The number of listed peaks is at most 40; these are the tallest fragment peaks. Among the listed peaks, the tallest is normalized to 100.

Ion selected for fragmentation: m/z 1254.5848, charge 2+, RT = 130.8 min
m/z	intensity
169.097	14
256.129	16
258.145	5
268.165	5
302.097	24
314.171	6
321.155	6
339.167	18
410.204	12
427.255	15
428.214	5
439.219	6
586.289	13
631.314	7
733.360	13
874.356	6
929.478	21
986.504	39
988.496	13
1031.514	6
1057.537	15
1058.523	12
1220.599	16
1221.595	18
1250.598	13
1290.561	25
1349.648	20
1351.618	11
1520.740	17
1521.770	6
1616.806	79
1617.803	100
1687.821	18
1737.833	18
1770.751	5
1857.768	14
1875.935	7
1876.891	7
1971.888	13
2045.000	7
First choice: ADDYPASTAPGIEYAGPVFFYEK
P(correct): 0.99
Modifications: none | Mass error: +0.7 ppm | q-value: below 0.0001 | Protein match: Uncharacterized protein (B9G79_15905, A0A1Z3NDL1) | Species: Bdellovibrio bacteriovorus | Precursor neutral mass: 2507.155 Da | Order not shown by the fragments: A1-D3, Y4-A6, S7-T8, P10-I12, P17-V18, Y21-K23
Fragment matches: {"169.10": "int PA", "256.13": "int PAS", "258.15": "y2-H2O", "268.17": "int PGI", "302.10": "b3", "428.21": "int PASTA", "439.22": "y3", "586.29": "y4", "631.31": "int PGIEYA", "733.36": "y5", "874.36": "b9-H2O", "929.48": "y7", "986.50": "y8", "1057.54": "y9", "1220.60": "y10", "1221.60": "y10 isotope", "1349.65": "y11", "1616.81": "y14", "1617.80": "y14 isotope", "1687.82": "y15", "1875.94": "y17"}

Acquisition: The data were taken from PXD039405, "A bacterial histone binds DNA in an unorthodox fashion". Sample details: organism: Bdellovibrio bacteriovorus; material: cells; extract: whole cell extract; method: Q Exactive, HCD, 120 min gradient. The enzyme used for digestion was trypsin. Precursors were fragmented using HCD.